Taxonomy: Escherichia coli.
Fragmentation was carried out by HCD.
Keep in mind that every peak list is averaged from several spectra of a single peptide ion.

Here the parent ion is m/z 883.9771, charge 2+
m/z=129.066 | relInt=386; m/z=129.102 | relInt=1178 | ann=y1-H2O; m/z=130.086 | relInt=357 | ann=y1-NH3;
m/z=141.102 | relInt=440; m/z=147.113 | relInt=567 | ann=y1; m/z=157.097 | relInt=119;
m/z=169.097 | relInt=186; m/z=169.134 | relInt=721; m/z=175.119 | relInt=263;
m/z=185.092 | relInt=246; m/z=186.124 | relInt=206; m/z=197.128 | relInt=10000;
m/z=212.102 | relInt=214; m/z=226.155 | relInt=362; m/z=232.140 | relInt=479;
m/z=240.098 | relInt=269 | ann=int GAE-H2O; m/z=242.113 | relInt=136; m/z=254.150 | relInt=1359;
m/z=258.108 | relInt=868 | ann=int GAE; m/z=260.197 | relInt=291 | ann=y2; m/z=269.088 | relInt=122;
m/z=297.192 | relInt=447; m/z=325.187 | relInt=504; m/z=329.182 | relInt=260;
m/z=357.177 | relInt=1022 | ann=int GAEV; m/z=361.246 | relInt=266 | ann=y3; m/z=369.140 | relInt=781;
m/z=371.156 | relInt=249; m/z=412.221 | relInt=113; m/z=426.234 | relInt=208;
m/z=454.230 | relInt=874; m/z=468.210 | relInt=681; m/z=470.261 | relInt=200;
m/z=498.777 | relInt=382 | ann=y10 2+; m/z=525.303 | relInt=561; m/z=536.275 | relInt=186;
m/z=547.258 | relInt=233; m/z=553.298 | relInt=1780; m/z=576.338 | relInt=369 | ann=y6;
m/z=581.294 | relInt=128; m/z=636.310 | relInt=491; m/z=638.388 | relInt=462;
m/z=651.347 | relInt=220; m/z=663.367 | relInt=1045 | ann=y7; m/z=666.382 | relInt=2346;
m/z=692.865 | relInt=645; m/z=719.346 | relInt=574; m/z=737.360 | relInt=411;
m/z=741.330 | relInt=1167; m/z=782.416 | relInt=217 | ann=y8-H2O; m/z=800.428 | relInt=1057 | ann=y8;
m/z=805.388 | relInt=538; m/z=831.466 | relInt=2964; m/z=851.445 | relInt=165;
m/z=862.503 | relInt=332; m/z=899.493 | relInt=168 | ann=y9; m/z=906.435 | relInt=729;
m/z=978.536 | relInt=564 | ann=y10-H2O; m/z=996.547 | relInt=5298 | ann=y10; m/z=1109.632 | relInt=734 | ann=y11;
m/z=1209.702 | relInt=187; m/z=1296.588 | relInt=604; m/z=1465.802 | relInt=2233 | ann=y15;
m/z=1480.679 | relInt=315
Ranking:
1. (+57.02)-LMGAEVIPVHSGSATLK, 0.50
2. LM(+57.02)GAEVIPVHSGSATLK, 0.45
Positional isomers that this scan does not fully resolve.
Source protein: Tryptophan synthase beta chain (trpB, P0A879)
Position in protein: 151-167
Taxon: Escherichia coli